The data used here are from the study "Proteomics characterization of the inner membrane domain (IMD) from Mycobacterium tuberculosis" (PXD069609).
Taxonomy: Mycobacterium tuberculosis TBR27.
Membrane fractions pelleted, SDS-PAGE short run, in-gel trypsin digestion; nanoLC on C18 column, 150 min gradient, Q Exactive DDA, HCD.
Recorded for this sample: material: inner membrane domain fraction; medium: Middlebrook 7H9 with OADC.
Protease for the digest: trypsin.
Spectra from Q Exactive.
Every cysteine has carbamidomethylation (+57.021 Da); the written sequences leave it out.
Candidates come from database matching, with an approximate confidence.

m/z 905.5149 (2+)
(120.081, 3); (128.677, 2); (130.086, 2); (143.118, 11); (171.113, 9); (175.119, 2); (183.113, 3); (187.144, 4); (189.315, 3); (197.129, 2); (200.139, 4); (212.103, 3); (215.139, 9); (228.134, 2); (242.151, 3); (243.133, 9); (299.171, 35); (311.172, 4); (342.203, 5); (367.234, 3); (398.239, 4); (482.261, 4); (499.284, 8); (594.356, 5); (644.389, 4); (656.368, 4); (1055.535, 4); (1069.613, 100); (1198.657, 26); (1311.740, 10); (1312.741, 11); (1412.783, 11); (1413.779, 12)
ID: GLQVTLEPGSAIAWIVR
Match probability: 0.99
PTMs: none; Theoretical neutral mass: 1809.0149 Da; Error: +0.2 ppm; Intensity explained: 90%; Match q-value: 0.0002
Assigned peaks:
- a2, 143.118
- b2, 171.113
- y1, 175.119
- internal TL-CO, 187.144
- internal TL-H2O, 197.129
- internal QV-CO, 200.139
- internal TL, 215.139
- internal QV, 228.134
- internal LQ, 242.151
- internal LE, 243.133
- b3, 299.171
- b4, 398.239
- b5-NH3, 482.261
- b5, 499.284
- b6-H2O, 594.356
- y5, 644.389
- y12²⁺, 656.368
- y10, 1069.613
- y11, 1198.657
- y12, 1311.740
- y12+i, 1312.741
- y13, 1412.783
- y13+i, 1413.779